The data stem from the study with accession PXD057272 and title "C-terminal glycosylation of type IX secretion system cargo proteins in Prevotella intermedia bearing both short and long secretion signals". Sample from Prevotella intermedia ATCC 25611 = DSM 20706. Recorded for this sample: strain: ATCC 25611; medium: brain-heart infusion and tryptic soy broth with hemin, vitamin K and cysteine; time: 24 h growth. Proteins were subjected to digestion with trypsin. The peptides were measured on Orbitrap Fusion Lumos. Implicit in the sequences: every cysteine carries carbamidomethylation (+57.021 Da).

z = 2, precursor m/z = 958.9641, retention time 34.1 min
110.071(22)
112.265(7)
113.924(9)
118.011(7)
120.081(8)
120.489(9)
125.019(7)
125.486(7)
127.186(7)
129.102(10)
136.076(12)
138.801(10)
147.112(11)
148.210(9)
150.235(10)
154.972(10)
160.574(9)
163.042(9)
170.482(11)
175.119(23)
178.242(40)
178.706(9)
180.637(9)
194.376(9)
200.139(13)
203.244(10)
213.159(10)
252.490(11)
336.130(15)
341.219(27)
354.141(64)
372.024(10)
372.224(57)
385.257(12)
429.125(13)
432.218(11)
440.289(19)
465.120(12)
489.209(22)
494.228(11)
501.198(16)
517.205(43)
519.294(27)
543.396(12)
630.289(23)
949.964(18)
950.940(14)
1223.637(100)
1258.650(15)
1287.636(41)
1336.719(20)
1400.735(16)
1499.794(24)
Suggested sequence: SEHYLPAIQM[Oxidation]GIEEQR
ID confidence: good, 90%
Mods: oxidation on M10
Elemental formula: C82H129N23O28S
Matched intensity: 46%
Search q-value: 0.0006
Precursor neutral mass: 1915.914 Da
Stretches of unproven order: S1-H3, P6-E13, E14-Q15
Interpreted peaks: 175.12 -> y1; 432.22 -> y3; 1287.64 -> y11; 354.14 -> b3; 517.21 -> b4; 630.29 -> b5; 1223.64 -> y11-CH4SO; 1336.72 -> y12-CH4SO; 1499.79 -> y13-CH4SO; 336.13 -> b3-H2O; 489.21 -> a4; 949.96 -> precursor-H2O++; 110.07 -> imm H; 136.08 -> imm Y